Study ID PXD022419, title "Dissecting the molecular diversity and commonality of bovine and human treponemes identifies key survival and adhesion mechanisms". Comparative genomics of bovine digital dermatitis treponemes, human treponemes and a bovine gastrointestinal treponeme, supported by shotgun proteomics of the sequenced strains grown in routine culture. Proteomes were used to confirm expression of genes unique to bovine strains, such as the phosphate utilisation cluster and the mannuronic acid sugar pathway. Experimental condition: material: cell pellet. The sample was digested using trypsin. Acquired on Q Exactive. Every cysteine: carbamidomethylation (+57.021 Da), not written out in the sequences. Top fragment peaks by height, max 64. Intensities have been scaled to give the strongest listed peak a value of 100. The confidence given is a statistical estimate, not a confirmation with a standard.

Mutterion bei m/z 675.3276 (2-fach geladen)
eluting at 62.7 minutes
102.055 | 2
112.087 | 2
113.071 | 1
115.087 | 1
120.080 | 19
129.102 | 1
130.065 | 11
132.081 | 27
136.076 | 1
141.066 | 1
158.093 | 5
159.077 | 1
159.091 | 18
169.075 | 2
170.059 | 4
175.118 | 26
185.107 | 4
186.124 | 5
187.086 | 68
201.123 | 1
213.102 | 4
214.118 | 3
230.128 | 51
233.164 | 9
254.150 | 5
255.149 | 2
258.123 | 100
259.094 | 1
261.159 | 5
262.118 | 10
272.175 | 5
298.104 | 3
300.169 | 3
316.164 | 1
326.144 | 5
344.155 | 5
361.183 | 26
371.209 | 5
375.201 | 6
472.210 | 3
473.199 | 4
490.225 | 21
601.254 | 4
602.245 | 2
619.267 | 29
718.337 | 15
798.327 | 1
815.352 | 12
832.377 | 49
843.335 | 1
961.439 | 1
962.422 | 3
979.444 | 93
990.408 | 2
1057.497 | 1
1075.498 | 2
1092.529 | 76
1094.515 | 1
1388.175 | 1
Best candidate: AWLFNVEEGER
Confidence: confident
Close rivals: none in contention
Modified residues: none | Chemical formula: C61H88N16O19 | Theoretical neutral mass: 1348.6412 Da | Precursor mass error: -0.4 ppm | Matched intensity: 80% | Cleavages seen: 8 of 10 | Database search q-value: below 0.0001 | Source protein: Protein HflK (HMPREF9195_02293, A0AA87TE12) | Residues: 120-130 | Precursor neutral mass: 1348.641 Da | Order not shown by the fragments: A1-W2, G9-E10
Assignments:
102.055 | 2 "imm E"
112.087 | 2 "imm R-NH3"
113.071 | 1 "?"
115.087 | 1 "?"
120.080 | 19 "imm F"
129.102 | 1 "?"
130.065 | 11 "?"
132.081 | 27 "?"
136.076 | 1 "?"
141.066 | 1 "?"
158.093 | 5 "y1-NH3"
159.077 | 1 "?"
159.091 | 18 "imm W"
169.075 | 2 "?"
170.059 | 4 "?"
175.118 | 26 "y1"
185.107 | 4 "?"
186.124 | 5 "int. NV-CO"
187.086 | 68 "?"
201.123 | 1 "?"
213.102 | 4 "?"
214.118 | 3 "int. NV"
230.128 | 51 "a2"
233.164 | 9 "int. LF-CO"
254.150 | 5 "?"
255.149 | 2 "?"
258.123 | 100 "b2"
259.094 | 1 "int. EE"
261.159 | 5 "int. LF"
262.118 | 10 "int. FN"
272.175 | 5 "int. WL-CO"
298.104 | 3 "?"
300.169 | 3 "int. WL"
316.164 | 1 "?"
326.144 | 5 "?"
344.155 | 5 "y3-NH3"
361.183 | 26 "y3"
371.209 | 5 "b3"
375.201 | 6 "int. LFN"
472.210 | 3 "y4-H2O"
473.199 | 4 "y4-NH3"
490.225 | 21 "y4"
601.254 | 4 "y5-H2O"
602.245 | 2 "y5-NH3"
619.267 | 29 "y5"
718.337 | 15 "y6"
798.327 | 1 "?"
815.352 | 12 "y7-NH3"
832.377 | 49 "y7"
843.335 | 1 "?"
961.439 | 1 "y8-H2O"
962.422 | 3 "y8-NH3"
979.444 | 93 "y8"
990.408 | 2 "?"
1057.497 | 1 "?"
1075.498 | 2 "y9-NH3"
1092.529 | 76 "y9"
1094.515 | 1 "?"
1388.175 | 1 "?"